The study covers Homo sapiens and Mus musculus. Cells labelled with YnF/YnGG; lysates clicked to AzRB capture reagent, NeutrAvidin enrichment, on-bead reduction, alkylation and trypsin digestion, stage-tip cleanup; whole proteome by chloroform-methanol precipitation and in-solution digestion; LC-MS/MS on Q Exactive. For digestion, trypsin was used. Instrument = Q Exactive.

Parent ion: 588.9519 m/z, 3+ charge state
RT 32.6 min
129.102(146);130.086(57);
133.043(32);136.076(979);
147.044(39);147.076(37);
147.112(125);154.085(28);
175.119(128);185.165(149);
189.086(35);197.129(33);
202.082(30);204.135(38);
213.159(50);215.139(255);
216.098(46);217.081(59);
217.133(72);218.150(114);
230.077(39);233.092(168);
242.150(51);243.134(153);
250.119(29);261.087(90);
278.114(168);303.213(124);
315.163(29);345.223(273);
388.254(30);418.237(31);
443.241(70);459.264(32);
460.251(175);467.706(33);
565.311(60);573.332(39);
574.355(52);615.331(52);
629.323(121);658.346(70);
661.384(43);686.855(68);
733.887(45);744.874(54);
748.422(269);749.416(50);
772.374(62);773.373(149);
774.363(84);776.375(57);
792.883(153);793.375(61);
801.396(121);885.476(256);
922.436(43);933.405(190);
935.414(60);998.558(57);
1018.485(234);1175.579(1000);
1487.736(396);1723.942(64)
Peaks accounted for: 147.11 = y1, 218.15 = y2, 388.25 = y4, 574.36 = y6, 661.38 = y7, 748.42 = y8, 885.48 = y9, 443.24 = y9^2, 998.56 = y10, 658.35 = y13^2, 686.86 = y14^2, 1487.74 = y15, 801.40 = y16^2, 278.11 = b2, 774.36 = b15^2, 129.10 = y1-H2O, 130.09 = y1-NH3, 792.88 = y16-NH3^2, 261.09 = b2-NH3, 250.12 = a2, 189.09 = int ST, 202.08 = int NN[Deamidated]-CO, 215.14 = int EL-CO, 230.08 = int NN[Deamidated], 242.15 = int GLA, 243.13 = int EL, 136.08 = imm Y
Top candidate: YNN[Deamidated]GSTELHSSSVGLAK
Posterior probability: 0.99
Competing matches: none
Modified residues: deamidation on N3; Formula: C74H117N21O29; Monoisotopic mass: 1763.8326 Da; Matched intensity: 50%; Backbone bonds with an ion: 12 of 16